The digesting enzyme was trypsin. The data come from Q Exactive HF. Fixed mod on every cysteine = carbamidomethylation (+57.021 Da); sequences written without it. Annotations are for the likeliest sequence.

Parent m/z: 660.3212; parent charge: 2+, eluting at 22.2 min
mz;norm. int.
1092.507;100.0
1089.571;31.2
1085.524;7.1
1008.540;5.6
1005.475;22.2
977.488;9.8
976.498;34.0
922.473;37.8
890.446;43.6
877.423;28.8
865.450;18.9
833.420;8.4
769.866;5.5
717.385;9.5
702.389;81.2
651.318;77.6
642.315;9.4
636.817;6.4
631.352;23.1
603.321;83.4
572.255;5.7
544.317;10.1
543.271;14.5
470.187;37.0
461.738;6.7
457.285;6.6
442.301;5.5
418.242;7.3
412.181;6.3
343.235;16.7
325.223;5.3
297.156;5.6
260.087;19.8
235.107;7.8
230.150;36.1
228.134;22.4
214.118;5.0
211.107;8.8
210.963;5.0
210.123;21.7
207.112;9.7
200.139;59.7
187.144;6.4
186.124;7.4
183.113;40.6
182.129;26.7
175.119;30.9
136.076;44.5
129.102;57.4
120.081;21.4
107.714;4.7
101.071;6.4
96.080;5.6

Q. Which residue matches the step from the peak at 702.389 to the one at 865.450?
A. The residue mass of tyrosine (Y) is 163.063, which matches the gap of 163.061.

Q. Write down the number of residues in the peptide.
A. Residues: 12.

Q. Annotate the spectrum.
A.
* 175.119 = y1 +R
* 457.285 = y4 +PGK
* 544.317 = y5 +S
* 631.352 = y6 +S
* 702.389 = y7 +A
* 865.450 = y8 +Y
* 922.473 = y9 +G
* 461.738 = y9++
* 1085.524 = y10 +Y
* 543.271 = y10++
* 235.107 = b2 +FS
* 207.112 = a2
* 651.318 = precursor-H2O++
* 120.081 = imm(F)
* 136.076 = imm(Y)

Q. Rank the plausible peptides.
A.
1. FSYGYASSPGKR (confident)

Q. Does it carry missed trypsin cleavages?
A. Cleavage did not occur after K11; the total is 1.

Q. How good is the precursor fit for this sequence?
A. That is an error of -2.1 ppm, since the calculated m/z is 660.3226.

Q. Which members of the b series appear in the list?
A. b2.